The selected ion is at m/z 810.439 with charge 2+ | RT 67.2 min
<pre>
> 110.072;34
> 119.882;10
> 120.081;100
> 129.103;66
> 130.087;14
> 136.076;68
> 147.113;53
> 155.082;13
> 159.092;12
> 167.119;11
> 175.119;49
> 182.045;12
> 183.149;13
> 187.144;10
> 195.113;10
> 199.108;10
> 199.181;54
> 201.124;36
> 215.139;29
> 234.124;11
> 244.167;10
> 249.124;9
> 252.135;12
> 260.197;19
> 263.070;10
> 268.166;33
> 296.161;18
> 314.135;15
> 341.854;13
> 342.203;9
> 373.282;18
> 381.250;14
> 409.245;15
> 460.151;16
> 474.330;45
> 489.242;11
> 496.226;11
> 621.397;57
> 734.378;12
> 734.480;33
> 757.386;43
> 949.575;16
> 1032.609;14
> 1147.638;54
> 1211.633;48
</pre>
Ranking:
1. [-17.0265]-QALIDM[+15.9949]NTLFTLLK: high
Modified residues: cyclisation to pyroglutamate on the N-terminus and oxidation on M6
Formula: C74H122N16O22S
Calculated monoisotopic mass: 1618.8640 Da
Share of listed intensity explained: 60%
Bonds covered: 9 of 13
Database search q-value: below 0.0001
Observed mass: 1618.863 Da
Order taken from the database: Q1-L3, D5-M6, N7-T8
Marked peaks:
120.081,F immonium
129.103,y1-H2O
621.397,y5
1147.638,y10-CH4SO
147.113,y1
1211.633,y10
474.330,y4
734.480,y6
268.166,a3
215.139,TL internal
260.197,y2
373.282,y3
296.161,b3
949.575,y8
409.245,b4
1032.609,y9-CH4SO
130.087,y1-NH3
381.250,a4
155.082,a2
489.242,LIDM[+15.9949] internal
187.144,TL-CO internal
263.070,DM[+15.9949] internal
249.124,FT internal
342.203,LID internal

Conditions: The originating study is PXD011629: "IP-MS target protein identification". Sample details: material: SDS-PAGE gel band of immunoprecipitate; treatment: immunoprecipitation with monoclonal antibody; extract: antibody pull-down, in-gel digest. Proteolysis was carried out with trypsin. Acquired with HCD fragmentation.